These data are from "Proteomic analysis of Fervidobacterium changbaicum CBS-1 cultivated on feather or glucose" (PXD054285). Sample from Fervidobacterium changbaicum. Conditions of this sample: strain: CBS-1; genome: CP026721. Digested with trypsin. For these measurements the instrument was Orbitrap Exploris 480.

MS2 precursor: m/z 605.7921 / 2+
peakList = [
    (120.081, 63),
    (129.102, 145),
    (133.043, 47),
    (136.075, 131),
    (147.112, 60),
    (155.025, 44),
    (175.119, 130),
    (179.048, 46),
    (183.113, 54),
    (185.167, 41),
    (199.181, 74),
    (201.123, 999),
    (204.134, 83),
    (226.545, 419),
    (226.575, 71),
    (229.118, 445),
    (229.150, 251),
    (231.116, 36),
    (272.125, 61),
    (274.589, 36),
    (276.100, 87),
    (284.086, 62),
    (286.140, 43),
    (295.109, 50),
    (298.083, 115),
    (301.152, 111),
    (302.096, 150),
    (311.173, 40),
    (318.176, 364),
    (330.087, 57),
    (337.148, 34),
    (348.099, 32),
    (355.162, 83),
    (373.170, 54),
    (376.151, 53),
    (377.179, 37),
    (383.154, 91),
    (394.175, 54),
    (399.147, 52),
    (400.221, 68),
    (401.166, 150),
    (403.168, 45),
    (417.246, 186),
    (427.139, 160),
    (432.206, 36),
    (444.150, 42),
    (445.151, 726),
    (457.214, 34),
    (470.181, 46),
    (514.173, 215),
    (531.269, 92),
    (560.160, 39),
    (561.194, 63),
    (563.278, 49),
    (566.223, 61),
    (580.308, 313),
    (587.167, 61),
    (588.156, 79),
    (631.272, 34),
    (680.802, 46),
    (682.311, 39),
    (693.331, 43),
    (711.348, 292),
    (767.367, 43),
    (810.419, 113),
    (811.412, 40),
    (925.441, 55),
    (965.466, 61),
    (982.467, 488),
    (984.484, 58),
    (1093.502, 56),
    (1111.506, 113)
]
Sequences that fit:
#1 VEGDVMYVNGK, 0.99
Formula: C52H83N13O18S
Theoretical neutral mass: 1209.5700 Da
Precursor error: -0.3 ppm
Intensity explained: 55%
Bonds covered: 10 of 10
Source protein: Glyceraldehyde-3-phosphate dehydrogenase (gap, A0ABX5QUE6)
Protein positions: 59-69
Protein's organism: Fervidobacterium changbaicum
Precursor neutral mass: 1209.570 Da
Residues the ladder does not order: none
Assignments: 129.102 (y1-H2O) | 136.075 (immonium Y) | 147.112 (y1) | 201.123 (a2) | 204.134 (y2) | 229.118 (b2) | 231.116 (int VM) | 272.125 (int GDV) | 284.086 (int EGD-H2O) | 286.140 (b3) | 295.109 (int MY) | 301.152 (y3-NH3) | 302.096 (int EGD) | 318.176 (y3) | 373.170 (a4) | 377.179 (int YVN) | 383.154 (b4-H2O) | 400.221 (y4-NH3) | 401.166 (b4) | 417.246 (y4) | 563.278 (y5-NH3) | 580.308 (y5) | 631.272 (b6) | 711.348 (y6) | 810.419 (y7) | 925.441 (y8) | 982.467 (y9) | 1093.502 (y10-H2O) | 1111.506 (y10)